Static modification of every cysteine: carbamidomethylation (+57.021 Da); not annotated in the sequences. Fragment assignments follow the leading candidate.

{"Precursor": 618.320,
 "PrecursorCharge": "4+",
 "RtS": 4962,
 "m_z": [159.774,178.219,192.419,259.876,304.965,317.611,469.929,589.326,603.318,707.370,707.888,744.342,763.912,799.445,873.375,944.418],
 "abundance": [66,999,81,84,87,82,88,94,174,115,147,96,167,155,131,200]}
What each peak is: 603.32 [y4+]; 707.37 [y11++]; 763.91 [y12++]; 799.45 [y13++]; 744.34 [b6+]; 873.38 [b7+]; 944.42 [b8+]
Ranking:
1. KEEEDLEALIAHFQTLDAK[GG]R	0.90
Elemental formula: C107H172N30O37 | Share of listed intensity explained: 38% | Bond coverage: 5 of 19 | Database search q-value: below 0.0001 | Protein's organism: Homo sapiens | Precursor neutral mass: 2469.251 Da | Order not fixed by the main ion series: K1-L6, I10-L16, D17-R20

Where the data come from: Taxon: Homo sapiens. Conditions of this sample: strain: HEK293T; material: cells; genotype: mysterin RING finger mutant (H4014N) overexpression; extract: K-ε-GG ubiquitin remnant peptide enrichment. The proteins had been digested by trypsin. Tandem mass spectra were obtained on Orbitrap Fusion Lumos by means of HCD fragmentation.